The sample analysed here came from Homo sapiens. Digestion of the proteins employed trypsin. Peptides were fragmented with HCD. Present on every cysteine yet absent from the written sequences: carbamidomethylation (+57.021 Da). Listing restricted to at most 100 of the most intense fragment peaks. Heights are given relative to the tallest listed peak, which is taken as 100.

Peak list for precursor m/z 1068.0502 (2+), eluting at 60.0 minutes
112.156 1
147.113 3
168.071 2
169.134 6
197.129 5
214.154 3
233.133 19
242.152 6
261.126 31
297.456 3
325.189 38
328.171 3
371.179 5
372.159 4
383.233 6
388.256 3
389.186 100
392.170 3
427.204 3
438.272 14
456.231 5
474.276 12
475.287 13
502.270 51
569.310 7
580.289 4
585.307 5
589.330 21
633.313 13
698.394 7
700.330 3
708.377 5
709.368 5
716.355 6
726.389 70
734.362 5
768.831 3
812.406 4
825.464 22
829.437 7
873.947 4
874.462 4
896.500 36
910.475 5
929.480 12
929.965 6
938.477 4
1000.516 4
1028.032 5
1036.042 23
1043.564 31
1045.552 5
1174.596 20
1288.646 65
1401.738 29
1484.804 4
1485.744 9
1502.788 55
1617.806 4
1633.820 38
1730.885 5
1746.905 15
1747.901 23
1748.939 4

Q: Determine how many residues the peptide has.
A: It has 18 residues.

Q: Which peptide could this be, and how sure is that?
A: {"M(+15.99)LQLMTINMFAVHNSQLK": "99%"}

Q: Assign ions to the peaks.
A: [(147.11, "y1+"), (197.13, "b2-CH4SO+"), (214.15, "int(LQ-CO)"), (233.13, "a2+"), (242.15, "int(LQ)"), (261.13, "b2+"), (325.19, "b3-CH4SO+"), (371.18, "b3-H2O+"), (372.16, "b3-NH3+"), (388.26, "y3+"), (389.19, "b3+"), (438.27, "b4-CH4SO+"), (474.28, "a4+"), (475.29, "y4+"), (502.27, "b4+"), (569.31, "b5-CH4SO+"), (589.33, "y5+"), (633.31, "b5+"), (708.38, "y6-H2O+"), (709.37, "y6-NH3+"), (716.36, "b6-H2O+"), (726.39, "y6+"), (734.36, "b6+"), (825.46, "y7+"), (829.44, "b7-H2O+"), (873.95, "y15++"), (896.50, "y8+"), (929.48, "y16-NH3++"), (1036.04, "prec-CH4SO++"), (1043.56, "y9+"), (1174.60, "y10+"), (1288.65, "y11+"), (1401.74, "y12+"), (1485.74, "y13-NH3+"), (1502.79, "y13+"), (1633.82, "y14+"), (1746.91, "y15+"), (1747.90, "y15+ isotope")]

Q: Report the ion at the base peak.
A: At m/z 389.186 the ion is b3+, which denotes the first 3 residues (MLQ), charge 1+.

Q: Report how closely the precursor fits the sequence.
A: Calculated m/z 1068.0441 implies an error of +5.7 ppm.

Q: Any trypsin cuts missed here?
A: It has none.

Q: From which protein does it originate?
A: Telomerase-binding protein EST1A (SMG6, Q86US8), residues 939 to 956.